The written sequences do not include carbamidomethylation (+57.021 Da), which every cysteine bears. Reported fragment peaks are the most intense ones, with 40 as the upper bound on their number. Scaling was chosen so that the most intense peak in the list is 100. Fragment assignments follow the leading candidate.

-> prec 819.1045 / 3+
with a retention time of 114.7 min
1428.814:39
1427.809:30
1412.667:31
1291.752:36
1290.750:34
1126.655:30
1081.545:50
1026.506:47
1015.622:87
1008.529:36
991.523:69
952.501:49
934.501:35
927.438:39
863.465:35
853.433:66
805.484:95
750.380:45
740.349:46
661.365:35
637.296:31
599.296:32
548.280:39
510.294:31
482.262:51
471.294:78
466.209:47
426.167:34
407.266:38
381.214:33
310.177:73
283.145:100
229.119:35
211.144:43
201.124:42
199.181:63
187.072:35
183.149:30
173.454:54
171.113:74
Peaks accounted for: 171.113 = b2; 310.177 = y2; 381.214 = y3; 482.262 = y4; 805.484 = y7; 1015.622 = y9; 1126.655 = y10-NH3; 1290.750 = y11; 1291.752 = y11 13C; 1427.809 = y12; 1428.814 = y12 13C
Likeliest peptide: LGENDIATNVHFQPLPLLTAYK via the M+1 peak, 0.50; alternatively LGEN[+0.9840]DIATNVHFQPLPLLTAYK, 0.25; alternatively LGENDIATN[+0.9840]VHFQPLPLLTAYK, 0.10
Protein: DegT/DnrJ/EryC1/StrS aminotransferase family protein (HMPREF0397_1958, D5RFH3)
Residues: 344-365

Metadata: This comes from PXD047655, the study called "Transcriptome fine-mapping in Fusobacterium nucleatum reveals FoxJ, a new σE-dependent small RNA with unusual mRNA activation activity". The biological material was derived from Fusobacterium nucleatum subsp. nucleatum ATCC 23726. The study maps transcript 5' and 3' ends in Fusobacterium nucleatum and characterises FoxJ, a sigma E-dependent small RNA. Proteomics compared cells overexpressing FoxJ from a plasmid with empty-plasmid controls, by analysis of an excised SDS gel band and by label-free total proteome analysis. The sample: strain: ATCC 23726; material: cells; genome: NZ_CP028109.1. Enzyme used for proteolysis: trypsin. Spectra were acquired by HCD fragmentation; the instrument was Orbitrap Fusion.